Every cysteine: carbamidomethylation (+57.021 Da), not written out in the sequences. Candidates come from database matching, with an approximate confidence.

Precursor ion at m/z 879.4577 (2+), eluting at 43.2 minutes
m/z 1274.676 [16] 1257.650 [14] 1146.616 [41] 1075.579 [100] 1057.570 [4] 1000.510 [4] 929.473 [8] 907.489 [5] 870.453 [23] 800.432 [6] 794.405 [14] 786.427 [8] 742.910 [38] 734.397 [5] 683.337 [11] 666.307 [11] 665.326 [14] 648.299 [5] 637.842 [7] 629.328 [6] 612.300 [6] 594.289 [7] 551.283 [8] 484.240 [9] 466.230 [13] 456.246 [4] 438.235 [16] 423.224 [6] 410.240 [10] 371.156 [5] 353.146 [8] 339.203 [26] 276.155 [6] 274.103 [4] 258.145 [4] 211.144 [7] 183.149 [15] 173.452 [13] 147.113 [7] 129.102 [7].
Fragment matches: 147.113 y1 +K, 276.155 y2 +E, 423.224 y3 +F, 551.283 y4 +Q, 666.307 y5 +D, 794.405 y6 +K, 907.489 y7 +I, 1075.579 y9 +PA, 1146.616 y10 +A, 1274.676 y11 +Q, 637.842 y11²⁺, 742.910 y13²⁺ +PI, 786.427 y14²⁺ +S, 274.103 b3 +EGS, 371.156 b4 +P, 484.240 b5 +I, 612.300 b6 +Q, 683.337 b7 +A, 129.102 y1-H2O, 258.145 y2-H2O, 648.299 y5-H2O, 1057.570 y9-H2O, 1257.650 y11-NH3, 629.328 y11-NH3²⁺, 734.397 y13-NH3²⁺, 353.146 b4-H2O, 466.230 b5-H2O, 594.289 b6-H2O, 665.326 b7-H2O, 456.246 a5, 870.453 precursor-H2O²⁺, 183.149 PI-CO internal, 211.144 PI internal, 339.203 PIQ internal, 410.240 PIQA internal
Proposed sequence: EGSPIQAPAIKDQFEK
Confidence: high, 99%
Monoisotopic mass: 1756.8996 Da; Error: +0.7 ppm; Bonds covered: 13 of 15; Protein: Periplasmic protein (SMUL_3039, A0AA86DZD8); Location: 23-38; Precursor neutral mass: 1756.901 Da; Order taken from the database: E1-G2, P8-A9

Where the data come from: Organisms in this study: Sulfurospirillum multivorans and Sulfurospirillum cavolei NBRC 109482. Experimental condition: material: cells; extract: crude extract, short SDS gel cleanup. Proteolysis: trypsin. The mass spectrometer used was Orbitrap Fusion, with HCD as the fragmentation method.